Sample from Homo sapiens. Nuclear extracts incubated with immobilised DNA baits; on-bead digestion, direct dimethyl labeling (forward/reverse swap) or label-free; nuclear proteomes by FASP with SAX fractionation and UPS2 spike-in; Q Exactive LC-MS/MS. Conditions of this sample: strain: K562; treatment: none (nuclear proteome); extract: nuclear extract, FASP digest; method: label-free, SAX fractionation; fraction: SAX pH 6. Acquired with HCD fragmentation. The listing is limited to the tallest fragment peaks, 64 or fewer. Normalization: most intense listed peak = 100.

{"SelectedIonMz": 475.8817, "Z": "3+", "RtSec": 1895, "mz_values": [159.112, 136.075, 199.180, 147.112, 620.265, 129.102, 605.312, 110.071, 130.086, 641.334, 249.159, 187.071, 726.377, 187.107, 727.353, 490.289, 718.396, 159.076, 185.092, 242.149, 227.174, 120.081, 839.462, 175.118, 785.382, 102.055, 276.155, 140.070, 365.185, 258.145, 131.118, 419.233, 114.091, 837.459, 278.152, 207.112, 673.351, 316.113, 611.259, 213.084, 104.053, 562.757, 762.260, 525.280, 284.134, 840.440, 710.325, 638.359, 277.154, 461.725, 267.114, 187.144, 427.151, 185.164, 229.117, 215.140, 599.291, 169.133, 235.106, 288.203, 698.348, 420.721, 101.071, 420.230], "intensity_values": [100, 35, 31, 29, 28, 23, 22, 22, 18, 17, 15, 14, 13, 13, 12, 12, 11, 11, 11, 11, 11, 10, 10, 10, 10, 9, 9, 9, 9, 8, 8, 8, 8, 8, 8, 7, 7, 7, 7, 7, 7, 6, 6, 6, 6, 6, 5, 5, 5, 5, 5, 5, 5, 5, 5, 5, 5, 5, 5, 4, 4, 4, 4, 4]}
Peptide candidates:
#1 SVDSDHSGYISMK (99%)
PTMs: none
Matched intensity: 49%
Backbone bonds with an ion: 9 of 12
Observed mass: 1424.623 Da
Stretches of unproven order: S1-V2, S4-D5, Y9-I10
Marked peaks: {"159.11": "a2+", "136.08": "Imm-Y", "147.11": "y1+", "620.27": "y11++", "129.10": "y1-H2O+", "110.07": "Imm-H", "130.09": "y1-NH3+", "641.33": "y5+", "249.16": "internal YI-CO", "187.11": "b2+", "785.38": "y7+", "365.19": "y3+", "278.15": "y2+", "611.26": "y11-H2O++", "104.05": "Imm-M", "562.76": "y10++", "277.15": "internal YI", "461.73": "y8++", "698.35": "y6+"}